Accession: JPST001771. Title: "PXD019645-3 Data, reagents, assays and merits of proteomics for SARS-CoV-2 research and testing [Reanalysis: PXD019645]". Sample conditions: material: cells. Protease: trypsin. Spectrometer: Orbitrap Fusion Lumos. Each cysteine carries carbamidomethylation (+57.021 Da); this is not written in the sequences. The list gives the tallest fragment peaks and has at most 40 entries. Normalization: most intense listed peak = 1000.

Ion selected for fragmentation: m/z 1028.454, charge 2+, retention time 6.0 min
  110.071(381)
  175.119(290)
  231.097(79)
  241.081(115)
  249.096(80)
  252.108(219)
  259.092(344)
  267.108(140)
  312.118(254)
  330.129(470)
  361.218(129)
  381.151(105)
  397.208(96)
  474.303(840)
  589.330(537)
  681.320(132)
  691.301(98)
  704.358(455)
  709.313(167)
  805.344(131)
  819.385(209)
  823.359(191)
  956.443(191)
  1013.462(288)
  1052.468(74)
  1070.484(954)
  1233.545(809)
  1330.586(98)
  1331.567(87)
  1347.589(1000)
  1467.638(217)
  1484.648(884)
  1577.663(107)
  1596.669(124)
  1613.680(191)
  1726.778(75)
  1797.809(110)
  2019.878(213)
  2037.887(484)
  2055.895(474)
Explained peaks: imm H (110.071), y1 (175.119), a2 (231.097), b2-H2O (241.081), int(EH-H2O) (249.096), int(HN) (252.108), b2 (259.092), int(EH) (267.108), b3-H2O (312.118), b3 (330.129), y3 (361.218), int(EHN) (381.151), y4 (474.303), y5 (589.330), a6 (681.320), b6-H2O (691.301), y6 (704.358), b6 (709.313), b7-H2O (805.344), y7 (819.385), b7 (823.359), y8 (956.443), y9 (1013.462), y10-H2O (1052.468), y10 (1070.484), y11 (1233.545), y12 (1347.589), y13 (1484.648), y14-NH3 (1596.669), y14 (1613.680), y15 (1726.778), y16 (1797.809), precursor (2055.895)
Likeliest peptide: EEAIEHNYGGHDDDLSVR (99%)
Molecular formula: C85H126N26O34 | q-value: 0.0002